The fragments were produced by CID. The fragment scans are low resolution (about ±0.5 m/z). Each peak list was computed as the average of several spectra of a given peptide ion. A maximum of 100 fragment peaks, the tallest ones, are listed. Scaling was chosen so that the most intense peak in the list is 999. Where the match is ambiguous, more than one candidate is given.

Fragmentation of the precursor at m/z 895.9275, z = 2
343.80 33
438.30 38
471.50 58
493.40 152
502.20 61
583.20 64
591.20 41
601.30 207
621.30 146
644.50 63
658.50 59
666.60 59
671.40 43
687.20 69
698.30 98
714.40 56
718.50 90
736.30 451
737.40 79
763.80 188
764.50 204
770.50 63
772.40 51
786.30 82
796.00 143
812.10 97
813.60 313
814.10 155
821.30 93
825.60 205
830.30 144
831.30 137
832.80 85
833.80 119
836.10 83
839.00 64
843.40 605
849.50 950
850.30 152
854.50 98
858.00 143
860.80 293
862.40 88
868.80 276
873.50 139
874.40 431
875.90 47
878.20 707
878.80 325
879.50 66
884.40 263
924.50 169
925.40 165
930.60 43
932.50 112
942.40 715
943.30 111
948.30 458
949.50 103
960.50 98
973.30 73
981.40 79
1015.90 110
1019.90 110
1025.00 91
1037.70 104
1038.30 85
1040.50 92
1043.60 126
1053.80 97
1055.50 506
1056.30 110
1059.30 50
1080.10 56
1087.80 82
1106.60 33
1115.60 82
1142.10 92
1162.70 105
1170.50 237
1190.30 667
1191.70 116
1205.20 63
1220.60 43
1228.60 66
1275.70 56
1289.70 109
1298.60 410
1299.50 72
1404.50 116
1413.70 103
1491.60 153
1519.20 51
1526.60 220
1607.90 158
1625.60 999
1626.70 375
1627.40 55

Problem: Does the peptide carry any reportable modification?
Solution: Modified: yes (oxidation on M18).

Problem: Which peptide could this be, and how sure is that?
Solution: AEVSDVGNAVLDGADLVM(ox)
How sure: 0.99

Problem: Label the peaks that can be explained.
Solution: y4 (493.40), y6 (621.30), y7 (736.30), y8 (849.50), y9 (948.30), y12 (1190.30), y13 (1289.70), y14 (1404.50), y15 (1491.60), b5 (502.20), b6 (601.30), b7 (658.50), b8 (772.40), b9 (843.40), b10 (942.40), b11 (1055.50), b12 (1170.50), b14 (1298.60), b15 (1413.70), b16 (1526.60), b17 (1625.60), y9-H2O (930.60), b6-H2O (583.20), b10-H2O (924.50), y7 iso1 (737.40), b10 iso1 (943.30), b11 iso1 (1056.30), b14 iso1 (1299.50), b17 iso1 (1626.70)

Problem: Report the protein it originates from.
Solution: Pyruvate kinase (pyk1, Q10208), residues 320 to 337.

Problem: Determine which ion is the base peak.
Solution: That peak, m/z 1625.60, is b17: the first 17 residues (AEVSDVGNAVLDGADLV), charge 1+.